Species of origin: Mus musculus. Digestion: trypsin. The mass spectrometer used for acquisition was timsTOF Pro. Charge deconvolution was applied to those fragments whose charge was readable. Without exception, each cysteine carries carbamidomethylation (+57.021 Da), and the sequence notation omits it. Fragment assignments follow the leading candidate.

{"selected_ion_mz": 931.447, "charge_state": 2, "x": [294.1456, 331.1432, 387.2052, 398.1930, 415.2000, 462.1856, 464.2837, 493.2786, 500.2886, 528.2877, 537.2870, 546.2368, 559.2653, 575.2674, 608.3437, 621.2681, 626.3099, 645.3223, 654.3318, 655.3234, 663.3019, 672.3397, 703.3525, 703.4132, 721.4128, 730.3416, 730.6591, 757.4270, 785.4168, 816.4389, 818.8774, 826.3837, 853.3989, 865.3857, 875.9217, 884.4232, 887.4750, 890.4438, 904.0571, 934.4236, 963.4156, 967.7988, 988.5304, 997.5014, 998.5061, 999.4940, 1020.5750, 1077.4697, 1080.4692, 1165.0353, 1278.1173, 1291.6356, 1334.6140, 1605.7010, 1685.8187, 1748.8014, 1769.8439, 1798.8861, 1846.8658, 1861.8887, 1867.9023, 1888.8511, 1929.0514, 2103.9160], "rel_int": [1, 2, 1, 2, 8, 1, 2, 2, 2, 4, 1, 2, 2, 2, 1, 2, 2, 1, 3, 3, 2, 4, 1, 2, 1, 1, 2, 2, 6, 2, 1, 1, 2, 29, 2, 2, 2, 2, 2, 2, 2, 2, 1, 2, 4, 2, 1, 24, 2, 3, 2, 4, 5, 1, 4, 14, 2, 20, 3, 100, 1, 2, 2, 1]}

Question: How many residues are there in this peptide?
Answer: 17 residues long.

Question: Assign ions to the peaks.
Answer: 621.2681 = y5; 865.3857 = y7 +PF; 1077.4697 = y9 +PD; 1334.6140 = y12 +GSL; 826.3837 = y15^2 +GM[+15.9949]I; 1748.8014 = y16 +P; 415.2000 = b4; 528.2877 = b5 +I; 672.3397 = b7 +GS; 785.4168 = b8 +L; 997.5014 = b10 +PD; 546.2368 = y4-H2O; 608.3437 = b7-CH4SO; 654.3318 = b7-H2O; 387.2052 = a4; 500.2886 = a5; 757.4270 = a8; 1861.8887 = p

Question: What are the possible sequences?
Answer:
#1 LPGM[+15.9949]IGSLPDPFGEEMR, near certain, 99%

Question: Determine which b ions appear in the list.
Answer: b4, b5, b7, b8 and b10.

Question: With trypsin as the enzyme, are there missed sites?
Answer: The peptide contains none.

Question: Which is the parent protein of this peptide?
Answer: Acid ceramidase (Asah1, Q9WV54), residues 100 to 116.

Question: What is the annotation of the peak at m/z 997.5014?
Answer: For m/z 997.5014, the assignment is b10: the first 10 residues (LPGMIGSLPD), charge 1+.